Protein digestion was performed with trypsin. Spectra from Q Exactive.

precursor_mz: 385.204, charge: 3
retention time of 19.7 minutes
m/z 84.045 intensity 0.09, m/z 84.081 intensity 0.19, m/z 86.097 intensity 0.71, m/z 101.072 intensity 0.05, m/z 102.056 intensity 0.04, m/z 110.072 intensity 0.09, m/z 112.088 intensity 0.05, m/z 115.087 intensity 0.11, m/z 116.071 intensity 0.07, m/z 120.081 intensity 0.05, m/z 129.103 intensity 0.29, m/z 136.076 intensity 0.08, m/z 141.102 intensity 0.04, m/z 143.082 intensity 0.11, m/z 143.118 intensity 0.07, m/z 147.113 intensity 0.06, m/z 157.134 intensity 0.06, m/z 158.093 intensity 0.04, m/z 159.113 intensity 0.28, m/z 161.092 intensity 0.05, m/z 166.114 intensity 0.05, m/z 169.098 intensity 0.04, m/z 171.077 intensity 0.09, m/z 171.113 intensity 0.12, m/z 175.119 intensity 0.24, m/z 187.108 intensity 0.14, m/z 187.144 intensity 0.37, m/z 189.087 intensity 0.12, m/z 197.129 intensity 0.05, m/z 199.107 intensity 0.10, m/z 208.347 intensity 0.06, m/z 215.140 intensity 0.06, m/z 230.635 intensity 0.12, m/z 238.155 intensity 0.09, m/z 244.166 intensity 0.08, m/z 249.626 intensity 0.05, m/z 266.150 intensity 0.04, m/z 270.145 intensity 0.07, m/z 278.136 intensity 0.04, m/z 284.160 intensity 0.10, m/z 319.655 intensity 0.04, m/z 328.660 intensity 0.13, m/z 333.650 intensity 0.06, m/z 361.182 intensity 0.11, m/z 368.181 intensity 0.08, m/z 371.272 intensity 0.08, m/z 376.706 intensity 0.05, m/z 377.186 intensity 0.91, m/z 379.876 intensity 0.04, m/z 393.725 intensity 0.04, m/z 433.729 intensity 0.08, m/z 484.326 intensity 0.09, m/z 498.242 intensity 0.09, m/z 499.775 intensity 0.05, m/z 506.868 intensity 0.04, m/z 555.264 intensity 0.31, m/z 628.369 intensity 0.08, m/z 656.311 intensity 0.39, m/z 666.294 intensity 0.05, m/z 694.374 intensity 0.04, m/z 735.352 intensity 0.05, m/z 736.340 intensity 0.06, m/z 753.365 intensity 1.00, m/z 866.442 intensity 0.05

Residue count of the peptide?
11 residues in total.

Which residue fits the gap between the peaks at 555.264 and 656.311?
Difference 101.047, in line with threonine (T) (residue mass 101.048).

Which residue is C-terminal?
R, arginine.

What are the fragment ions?
175.12 (y1) | 361.18 (y3) | 498.24 (y4) | 249.63 (y4^2) | 555.26 (y5) | 278.14 (y5^2) | 656.31 (y6) | 328.66 (y6^2) | 753.37 (y7) | 377.19 (y7^2) | 866.44 (y8) | 433.73 (y8^2) | 187.11 (b2) | 158.09 (y1-17) | 319.66 (y6-18^2) | 735.35 (y7-18) | 736.34 (y7-17) | 368.18 (y7-18^2) | 169.10 (b2-18) | 270.15 (b3-18) | 159.11 (a2) | 161.09 (int. ST-28) | 171.08 (int. ST-18) | 171.11 (int. PT-28) | 187.14 (int. TL-28) | 189.09 (int. ST) | 197.13 (int. TL-18) | 199.11 (int. PT) | 215.14 (int. TL) | 84.05 (imm(E-18)) | 86.10 (imm(L/I)) | 102.06 (imm(E)) | 110.07 (imm(H)) | 112.09 (imm(R-17))

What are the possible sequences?
VSTLPTGHGER
ID confidence: 99%

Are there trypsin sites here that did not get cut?
Missed cleavages: none.

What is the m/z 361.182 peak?
The annotation at m/z 361.182 is y3, which stands for the last 3 residues (GER), charge 1+.